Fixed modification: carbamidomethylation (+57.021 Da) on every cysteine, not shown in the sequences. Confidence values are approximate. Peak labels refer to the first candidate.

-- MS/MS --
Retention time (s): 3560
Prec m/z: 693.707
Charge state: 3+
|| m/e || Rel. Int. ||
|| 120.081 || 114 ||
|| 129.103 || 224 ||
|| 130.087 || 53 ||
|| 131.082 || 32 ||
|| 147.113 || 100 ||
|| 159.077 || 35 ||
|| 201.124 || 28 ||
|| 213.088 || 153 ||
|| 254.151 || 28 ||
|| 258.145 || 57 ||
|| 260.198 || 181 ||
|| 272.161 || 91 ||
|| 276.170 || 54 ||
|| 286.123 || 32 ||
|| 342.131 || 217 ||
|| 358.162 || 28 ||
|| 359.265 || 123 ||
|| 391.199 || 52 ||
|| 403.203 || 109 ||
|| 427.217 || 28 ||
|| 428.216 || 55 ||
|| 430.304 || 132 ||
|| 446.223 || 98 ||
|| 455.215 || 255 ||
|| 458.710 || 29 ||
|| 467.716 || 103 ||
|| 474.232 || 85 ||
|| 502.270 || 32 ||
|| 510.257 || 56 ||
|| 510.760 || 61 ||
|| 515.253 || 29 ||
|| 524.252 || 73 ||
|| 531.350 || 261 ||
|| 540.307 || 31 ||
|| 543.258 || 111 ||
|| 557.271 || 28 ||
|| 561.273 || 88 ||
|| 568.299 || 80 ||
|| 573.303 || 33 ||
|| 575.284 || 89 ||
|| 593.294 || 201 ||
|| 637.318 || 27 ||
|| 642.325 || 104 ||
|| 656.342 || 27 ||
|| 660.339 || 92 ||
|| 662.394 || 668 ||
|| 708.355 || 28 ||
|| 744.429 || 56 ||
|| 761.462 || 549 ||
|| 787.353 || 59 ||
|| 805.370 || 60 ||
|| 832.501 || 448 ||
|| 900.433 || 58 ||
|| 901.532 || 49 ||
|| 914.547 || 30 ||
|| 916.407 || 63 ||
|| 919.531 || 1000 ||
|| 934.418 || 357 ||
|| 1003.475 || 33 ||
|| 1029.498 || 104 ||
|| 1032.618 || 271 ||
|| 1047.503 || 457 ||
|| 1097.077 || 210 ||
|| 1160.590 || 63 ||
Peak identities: 147.113 -> y1 +K, 260.198 -> y2 +L, 359.265 -> y3 +V, 430.304 -> y4 +A, 531.350 -> y5 +T, 662.394 -> y6 +M, 761.462 -> y7 +V, 832.501 -> y8 +A, 919.531 -> y9 +S, 1032.618 -> y10 +L, 276.170 -> b2 +FK, 391.199 -> b3 +D, 593.294 -> b5 +TT, 805.370 -> b7 +PD, 934.418 -> b8 +E, 467.716 -> b8^2+, 1047.503 -> b9 +L, 524.252 -> b9^2+, 1160.590 -> b10 +L, 129.103 -> y1-18, 130.087 -> y1-17, 744.429 -> y7-17, 474.232 -> b4-18, 575.284 -> b5-18, 916.407 -> b8-18, 458.710 -> b8-18^2+, 1029.498 -> b9-18, 515.253 -> b9-18^2+, 131.082 -> int SA-28, 159.077 -> int SA, 201.124 -> int LS, 213.088 -> int PD, 254.151 -> int LSA-18, 258.145 -> int SAV, 272.161 -> int LSA, 342.131 -> int PDE, 358.162 -> int DEL, 403.203 -> int AVMT, 446.223 -> int KDTT, 455.215 -> int PDEL, 568.299 -> int PDELL, 120.081 -> imm F
Candidate: FKDTTPDELLSAVMTAVLK
P(correct): 0.99
PTMs: none | Formula: C93H155N21O30S | Theoretical neutral mass: 2078.0969 Da | Source protein: 3-ketoacyl-CoA thiolase, peroxisomal (ACAA1, P09110) | Protein positions: 56-74 | Observed mass: 2078.099 Da | Order taken from the database: F1-K2, P6-D7

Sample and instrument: The sample originates from Homo sapiens. Fragment ions were generated by HCD.